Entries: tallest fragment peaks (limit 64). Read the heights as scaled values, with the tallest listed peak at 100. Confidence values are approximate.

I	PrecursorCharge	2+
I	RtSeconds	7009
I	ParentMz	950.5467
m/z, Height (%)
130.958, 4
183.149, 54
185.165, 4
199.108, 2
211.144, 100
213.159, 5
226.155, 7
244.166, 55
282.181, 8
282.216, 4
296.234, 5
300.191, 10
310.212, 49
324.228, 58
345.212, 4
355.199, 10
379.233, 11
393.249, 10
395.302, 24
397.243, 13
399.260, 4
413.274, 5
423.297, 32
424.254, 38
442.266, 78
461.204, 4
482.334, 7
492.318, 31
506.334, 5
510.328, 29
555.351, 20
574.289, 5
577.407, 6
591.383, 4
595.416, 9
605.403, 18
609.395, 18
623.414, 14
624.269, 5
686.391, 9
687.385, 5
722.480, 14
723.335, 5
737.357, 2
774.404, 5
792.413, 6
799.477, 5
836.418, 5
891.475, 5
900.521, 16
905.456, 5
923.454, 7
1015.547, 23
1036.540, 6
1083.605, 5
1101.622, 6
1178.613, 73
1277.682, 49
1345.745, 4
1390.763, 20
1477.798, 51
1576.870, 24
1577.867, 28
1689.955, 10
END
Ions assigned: 244.166 [y2 +PK] | 345.212 [y3 +T] | 442.266 [y4 +P] | 555.351 [y5 +I] | 686.391 [y6 +M] | 799.477 [y7 +L] | 900.521 [y8 +T] | 1015.547 [y9 +D] | 1178.613 [y10 +Y] | 1277.682 [y11 +V] | 1390.763 [y12 +L] | 1477.798 [y13 +S] | 1576.870 [y14 +V] | 1689.955 [y15 +I] | 211.144 [b2 +LP] | 324.228 [b3 +I] | 423.297 [b4 +V] | 510.328 [b5 +S] | 623.414 [b6 +L] | 722.480 [b7 +V] | 1101.622 [b10 +YDT] | 1345.745 [b12 +LM] | 226.155 [y2-H2O] | 424.254 [y4-H2O] | 492.318 [b5-H2O] | 605.403 [b6-H2O] | 1083.605 [b10-H2O] | 183.149 [a2] | 296.234 [a3] | 395.302 [a4] | 482.334 [a5] | 595.416 [a6] | 185.165 [internal-IV-CO] | 199.108 [internal-PT] | 213.159 [internal-IV] | 282.181 [internal-IVS-H2O] | 300.191 [internal-IVS] | 310.212 [internal-PIV] | 397.243 [internal-PIVS] | 399.260 [internal-VSLV] | 413.274 [internal-IVSL] | 461.204 [internal-DTLM] | 609.395 [internal-PIVSLV] | 1577.867 [y14 M+1]
Best candidate: LPIVSLVYDTLMIPTPK - 0.99
Monoisotopic mass: 1899.0791 Da; Mass error: -0.1 ppm; Share of listed intensity explained: 90%; Bonds covered: 14 of 16; Protein's organism: Paracoccus denitrificans; Neutral mass: 1899.079 Da; Residues the ladder does not order: L1-P2, P16-K17

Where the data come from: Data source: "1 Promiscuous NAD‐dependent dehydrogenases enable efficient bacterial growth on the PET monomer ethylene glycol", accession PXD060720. The sample material stems from Paracoccus denitrificans SD1. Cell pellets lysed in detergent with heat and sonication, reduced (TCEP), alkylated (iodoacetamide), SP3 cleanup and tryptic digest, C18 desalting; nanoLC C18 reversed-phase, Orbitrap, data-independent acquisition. Recorded for this sample: material: cells. Protease: trypsin. The fragmentation method was HCD, and the measurements were made on Orbitrap Exploris 480.